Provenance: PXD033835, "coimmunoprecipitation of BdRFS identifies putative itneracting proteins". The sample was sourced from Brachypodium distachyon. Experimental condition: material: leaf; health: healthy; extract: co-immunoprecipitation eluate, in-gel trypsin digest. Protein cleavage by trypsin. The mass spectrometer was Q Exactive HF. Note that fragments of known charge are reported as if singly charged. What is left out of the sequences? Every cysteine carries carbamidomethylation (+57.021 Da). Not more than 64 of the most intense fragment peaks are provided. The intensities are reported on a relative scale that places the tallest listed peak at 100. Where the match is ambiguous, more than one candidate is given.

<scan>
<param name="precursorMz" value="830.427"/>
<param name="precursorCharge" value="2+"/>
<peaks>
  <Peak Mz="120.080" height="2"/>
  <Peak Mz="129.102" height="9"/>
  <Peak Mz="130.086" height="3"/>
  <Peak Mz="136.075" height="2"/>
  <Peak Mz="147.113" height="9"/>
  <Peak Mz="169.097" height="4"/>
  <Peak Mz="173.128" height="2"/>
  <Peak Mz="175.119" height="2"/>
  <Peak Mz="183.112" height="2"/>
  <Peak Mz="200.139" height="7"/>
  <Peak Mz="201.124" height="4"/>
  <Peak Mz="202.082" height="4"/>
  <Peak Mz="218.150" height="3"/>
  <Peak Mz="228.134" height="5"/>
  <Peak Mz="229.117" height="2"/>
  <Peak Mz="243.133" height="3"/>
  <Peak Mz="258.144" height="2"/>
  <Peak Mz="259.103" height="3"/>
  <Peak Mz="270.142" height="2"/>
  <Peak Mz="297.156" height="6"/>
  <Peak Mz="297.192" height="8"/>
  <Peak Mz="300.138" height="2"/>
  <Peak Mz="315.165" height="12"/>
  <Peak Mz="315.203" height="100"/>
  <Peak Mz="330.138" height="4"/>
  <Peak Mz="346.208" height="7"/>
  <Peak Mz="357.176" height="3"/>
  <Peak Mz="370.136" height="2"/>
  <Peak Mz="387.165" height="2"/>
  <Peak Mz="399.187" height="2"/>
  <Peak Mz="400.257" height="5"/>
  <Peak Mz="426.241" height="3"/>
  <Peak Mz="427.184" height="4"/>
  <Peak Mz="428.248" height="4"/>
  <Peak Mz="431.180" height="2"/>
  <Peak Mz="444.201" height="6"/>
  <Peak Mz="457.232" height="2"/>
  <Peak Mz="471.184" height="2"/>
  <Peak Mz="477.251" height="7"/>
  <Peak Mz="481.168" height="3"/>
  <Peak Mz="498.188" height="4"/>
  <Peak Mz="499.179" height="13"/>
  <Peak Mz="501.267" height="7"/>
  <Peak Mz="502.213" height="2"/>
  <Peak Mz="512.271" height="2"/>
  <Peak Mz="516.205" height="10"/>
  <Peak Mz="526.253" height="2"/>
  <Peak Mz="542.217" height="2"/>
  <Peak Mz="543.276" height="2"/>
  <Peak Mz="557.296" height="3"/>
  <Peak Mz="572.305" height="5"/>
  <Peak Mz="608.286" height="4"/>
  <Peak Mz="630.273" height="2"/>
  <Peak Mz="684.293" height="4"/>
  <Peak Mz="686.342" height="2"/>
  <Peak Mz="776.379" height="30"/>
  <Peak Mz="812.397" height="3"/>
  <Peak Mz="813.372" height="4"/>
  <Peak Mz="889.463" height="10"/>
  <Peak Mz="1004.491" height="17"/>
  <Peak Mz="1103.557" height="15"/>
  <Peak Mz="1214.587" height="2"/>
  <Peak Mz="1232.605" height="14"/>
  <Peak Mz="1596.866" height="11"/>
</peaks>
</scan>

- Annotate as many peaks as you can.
  y1-18 at 129.102 | y1-17 at 130.086 | y1 at 147.113 | a2 at 173.128 | b2-18 at 183.112 | b2 at 201.124 | y2-17 at 258.144 | b3-18 at 297.156 | internal-PAM at 300.138 | b3 at 315.165 | y3 at 346.208 | internal-NLE at 357.176 | a4 at 400.257 | b4 at 428.248 | internal-PAMM at 431.180 | internal-LEVD at 457.232 | y4 at 477.251 | internal-PAMMA at 502.213 | y10-18^2+ at 543.276 | b5 at 557.296 | y5 at 608.286 | internal-PAMMAQ at 630.273 | y7 at 776.379 | y8 at 889.463 | y9 at 1004.491 | y10 at 1103.557 | y11-18 at 1214.587 | y11 at 1232.605

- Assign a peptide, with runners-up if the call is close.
  - ISNLEVDLPAMMAQK | 99%

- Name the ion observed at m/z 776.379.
  m/z 776.379 corresponds to y7, i.e. the last 7 residues (PAMMAQK), charge 1+.

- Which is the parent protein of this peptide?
  Dihydrolipoyl dehydrogenase (LOC100823154, I1HF32), residues 110 to 124.

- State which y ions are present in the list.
  y1, y3, y4, y5, y7, y8, y9, y10 and y11.